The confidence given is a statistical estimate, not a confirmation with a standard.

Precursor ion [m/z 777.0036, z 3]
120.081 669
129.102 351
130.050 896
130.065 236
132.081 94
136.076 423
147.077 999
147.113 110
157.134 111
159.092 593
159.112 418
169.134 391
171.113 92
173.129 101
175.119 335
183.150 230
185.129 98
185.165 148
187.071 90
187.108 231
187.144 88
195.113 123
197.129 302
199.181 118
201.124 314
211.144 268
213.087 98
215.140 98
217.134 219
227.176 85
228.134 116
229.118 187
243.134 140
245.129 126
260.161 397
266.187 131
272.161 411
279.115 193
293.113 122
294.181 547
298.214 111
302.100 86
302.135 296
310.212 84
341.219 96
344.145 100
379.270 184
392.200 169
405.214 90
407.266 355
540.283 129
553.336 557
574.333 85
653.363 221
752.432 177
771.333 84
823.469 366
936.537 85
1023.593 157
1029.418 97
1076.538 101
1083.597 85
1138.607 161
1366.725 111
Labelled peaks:
y(1) +Q 147.077
y(2) +I 260.161
y(5) +PPV 553.336
b(6) 771.333
b(8) +EE 1029.418
y(1)-17 130.050
y(2)-17 243.134
y(3)-18 341.219
int(PPV) 294.181
int(DGE) 302.100
int(PVI) 310.212
int(PPVI) 407.266
immonium W 159.092
Possible identities:
1) KPEDWDEEMDGEWEPPVIQ (confidence 0.90)
Modifications: none | Molecular formula: C103H145N23O37S | Calculated mass: 2327.9892 Da | Mass error: -0.1 ppm | Explained intensity: 34% | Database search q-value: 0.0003 | Protein match: Calreticulin (Calr, P14211) | Taxon: Mus musculus | Order not shown by the fragments: K1-D6, M9-E14, P15-V17

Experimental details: The biological source of the sample is Mus musculus. The study examines how loss of complex I subunit NDUFS4, in a mouse model of Leigh syndrome, affects complex I structure, assembly and function. This dataset gives label-free relative quantification of proteins in kidney mitochondrial membranes from wild-type and ndufs4 knockout littermates, with repeated injections of one sample per genotype. Kidney mitochondrial membranes (20 µg) digested with trypsin in 0.5% deoxycholate for 48 h; deoxycholate removed by ethyl acetate extraction; nano C18 reverse-phase LC, 84 min gradient; Q Exactive Plus, HCD top-10 DDA, label-free. Sample details: material: kidney mitochondrial membranes; genotype: Ndufs4 knockout (-/-); health: Leigh syndrome model; time: age 4-5 weeks. Proteins were subjected to digestion with trypsin. The technique used to fragment the peptides was HCD.